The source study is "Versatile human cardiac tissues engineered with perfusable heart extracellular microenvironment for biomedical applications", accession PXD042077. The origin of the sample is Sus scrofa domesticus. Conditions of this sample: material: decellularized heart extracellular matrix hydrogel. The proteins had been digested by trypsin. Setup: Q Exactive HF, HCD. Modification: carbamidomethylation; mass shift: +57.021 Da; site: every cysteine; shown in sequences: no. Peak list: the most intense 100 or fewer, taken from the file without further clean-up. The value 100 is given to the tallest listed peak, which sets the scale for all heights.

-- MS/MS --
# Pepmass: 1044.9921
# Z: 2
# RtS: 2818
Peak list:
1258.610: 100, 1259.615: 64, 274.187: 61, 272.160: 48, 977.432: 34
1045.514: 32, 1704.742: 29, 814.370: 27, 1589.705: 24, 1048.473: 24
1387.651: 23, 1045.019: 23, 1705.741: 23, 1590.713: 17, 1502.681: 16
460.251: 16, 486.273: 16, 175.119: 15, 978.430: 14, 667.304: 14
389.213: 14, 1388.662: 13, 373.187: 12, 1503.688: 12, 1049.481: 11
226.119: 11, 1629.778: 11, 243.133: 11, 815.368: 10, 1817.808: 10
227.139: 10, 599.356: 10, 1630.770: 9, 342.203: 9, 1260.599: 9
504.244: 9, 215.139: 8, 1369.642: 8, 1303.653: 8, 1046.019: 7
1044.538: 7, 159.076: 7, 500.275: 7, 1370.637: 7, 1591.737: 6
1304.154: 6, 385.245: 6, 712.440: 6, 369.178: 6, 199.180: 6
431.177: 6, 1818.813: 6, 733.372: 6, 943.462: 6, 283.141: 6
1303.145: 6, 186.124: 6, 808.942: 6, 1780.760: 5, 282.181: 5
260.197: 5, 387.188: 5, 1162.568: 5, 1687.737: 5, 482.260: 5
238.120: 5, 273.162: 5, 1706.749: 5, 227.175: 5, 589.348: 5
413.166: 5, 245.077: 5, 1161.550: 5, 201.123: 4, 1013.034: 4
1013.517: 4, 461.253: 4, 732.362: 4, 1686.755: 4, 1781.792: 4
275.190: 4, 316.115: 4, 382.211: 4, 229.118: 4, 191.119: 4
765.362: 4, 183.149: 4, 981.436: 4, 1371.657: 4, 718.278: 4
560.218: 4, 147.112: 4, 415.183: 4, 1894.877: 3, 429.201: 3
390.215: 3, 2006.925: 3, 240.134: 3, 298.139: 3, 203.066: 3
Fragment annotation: 159.076 [b2+], 175.119 [y1+], 199.180 [int(IL-CO)], 201.123 [int(LD-CO)], 203.066 [int(DS)], 227.175 [int(IL)], 229.118 [int(LD)], 245.077 [int(DE)], 272.160 [b3+], 273.162 [b3+ M+1], 274.187 [y2+], 275.190 [y2+ M+1], 282.181 [int(PLA)], 342.203 [int(ILD)], 385.245 [b4+], 389.213 [y3+], 390.215 [y3+ M+1], 431.177 [int(LDSD)], 482.260 [b5-H2O+], 500.275 [b5+], 504.244 [y4+], 667.304 [y5+], 814.370 [y6+], 815.368 [y6+ M+1], 977.432 [y7+], 978.430 [y7+ M+1], 1048.473 [y8+], 1049.481 [y8+ M+1], 1161.550 [y9+], 1258.610 [y10+], 1259.615 [y10+ M+1], 1369.642 [y11-H2O+], 1370.637 [y11-H2O+ M+1], 1387.651 [y11+], 1388.662 [y11+ M+1], 1502.681 [y12+], 1503.688 [y12+ M+1], 1589.705 [y13+], 1590.713 [y13+ M+1], 1704.742 [y14+], 1705.741 [y14+ M+1], 1706.749 [y14+ M+2], 1817.808 [y15+], 1818.813 [y15+ M+1]
First choice: SAILDSDEPLAYFYDDVR - 99%
Mods: none; Mass error: +0.4 ppm; Share of listed intensity explained: 65%; Protein match: Long-chain-fatty-acid--CoA ligase (ACSL1, A0A0B8S0C6); Position in protein: 74-91; Species: Sus scrofa; Order not fixed by the main ion series: S1-A2